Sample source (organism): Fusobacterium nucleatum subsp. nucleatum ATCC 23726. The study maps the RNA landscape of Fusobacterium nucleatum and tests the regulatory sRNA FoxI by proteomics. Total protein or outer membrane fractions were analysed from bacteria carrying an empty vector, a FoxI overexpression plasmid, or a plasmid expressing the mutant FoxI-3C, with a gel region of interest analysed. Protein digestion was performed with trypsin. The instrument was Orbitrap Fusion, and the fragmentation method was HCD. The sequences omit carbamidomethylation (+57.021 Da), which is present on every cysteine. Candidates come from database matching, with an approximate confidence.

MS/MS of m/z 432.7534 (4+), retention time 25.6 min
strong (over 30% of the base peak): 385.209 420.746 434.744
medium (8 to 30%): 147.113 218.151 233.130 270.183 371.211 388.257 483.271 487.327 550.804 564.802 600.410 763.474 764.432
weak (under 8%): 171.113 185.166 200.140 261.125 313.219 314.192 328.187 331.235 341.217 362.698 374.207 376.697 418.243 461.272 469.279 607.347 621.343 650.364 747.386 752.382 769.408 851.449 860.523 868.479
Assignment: RRPGTSNVPYIVGLAK, probability 0.99
PTMs: none
Chemical formula: C77H130N24O21
Calculated monoisotopic mass: 1726.9842 Da
Explained intensity: 67%
Bond coverage: 10 of 15
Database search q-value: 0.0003
Source protein: Cysteine desulfurase (nifS, D5RE20)
Precursor neutral mass: 1726.984 Da
Order not shown by the fragments: R1-S6
Fragment ions:
y1+: 147.113
int. GL: 171.113
y2-H2O+: 200.140
y2+: 218.151
int. PY-CO: 233.130
int. PY: 261.125
int. IVG: 270.183
b6++: 328.187
y3+: 331.235
int. VGLA: 341.217
int. PYI: 374.207
b7-NH3++: 376.697
b7++: 385.209
y4+: 388.257
b8++: 434.744
b9++: 483.271
y5+: 487.327
b10++: 564.802
y6+: 600.410
b11++: 621.343
b7-NH3+: 752.382
y7+: 763.474
b7+: 769.408
b8-NH3+: 851.449
y8+: 860.523
b8+: 868.479